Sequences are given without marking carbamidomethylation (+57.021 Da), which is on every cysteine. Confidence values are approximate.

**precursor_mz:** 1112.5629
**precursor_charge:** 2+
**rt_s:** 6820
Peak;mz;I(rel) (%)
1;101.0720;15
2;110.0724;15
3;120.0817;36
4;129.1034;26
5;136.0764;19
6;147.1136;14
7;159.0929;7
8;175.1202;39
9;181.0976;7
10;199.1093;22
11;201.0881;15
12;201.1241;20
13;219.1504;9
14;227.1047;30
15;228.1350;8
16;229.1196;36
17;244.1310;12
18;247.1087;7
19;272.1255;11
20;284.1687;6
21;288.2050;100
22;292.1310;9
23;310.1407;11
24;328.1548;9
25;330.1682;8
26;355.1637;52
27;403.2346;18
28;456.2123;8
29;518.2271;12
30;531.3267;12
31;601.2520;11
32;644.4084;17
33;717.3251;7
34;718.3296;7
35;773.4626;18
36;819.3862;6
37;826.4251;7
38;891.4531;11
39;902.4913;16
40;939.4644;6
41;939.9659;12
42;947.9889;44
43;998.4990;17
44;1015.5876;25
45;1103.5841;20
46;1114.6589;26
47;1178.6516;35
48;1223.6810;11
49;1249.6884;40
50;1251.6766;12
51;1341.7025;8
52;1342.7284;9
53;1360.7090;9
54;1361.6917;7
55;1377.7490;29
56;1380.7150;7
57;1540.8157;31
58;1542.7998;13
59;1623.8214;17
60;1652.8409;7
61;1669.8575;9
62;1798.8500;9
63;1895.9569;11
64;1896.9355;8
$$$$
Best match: VETPEQYQAYLEELKDIR (prob. 98%)
Monoisotopic mass: 2223.1059 Da
Share of listed intensity explained: 66%
Cleavages seen: 14 of 17
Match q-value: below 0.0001
Source protein: Cytochrome c oxidase subunit 6, mitochondrial (COX6, A0A1D8PH08)
Species: Candida albicans
Observed mass: 2223.111 Da
Ion assignments:
y1	175.1202
y2	288.2050
y3	403.2346
y4	531.3267
y5	644.4084
y6	773.4626
y7	902.4913
y8	1015.5876
y9	1178.6516
y10	1249.6884
y11	1377.7490
y12	1540.8157
y15²⁺	947.9889
b2	229.1196
b3	330.1682
y11-NH3	1360.7090
y13-NH3²⁺	826.4251
y15-NH3²⁺	939.4644
a2	201.1241
int. TP-H2O	181.0976
int. TP	199.1093
int. PE	227.1047
int. KD	244.1310
int. QY	292.1310
int. ETP-H2O	310.1407
int. ETP	328.1548
int. PEQ	355.1637
int. TPEQ	456.2123
int. PEQY	518.2271
int. PEQYQA	717.3251
imm Q	101.0720
imm Y	136.0764
y15-NH3²⁺ isotope	939.9659

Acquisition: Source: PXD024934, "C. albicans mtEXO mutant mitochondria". The sample derives from Candida albicans. Sample conditions: material: isolated mitochondria; extract: FASP trypsin digest. Digestion was done with trypsin. The instrument in this experiment was LTQ Orbitrap Elite; ions were fragmented by HCD.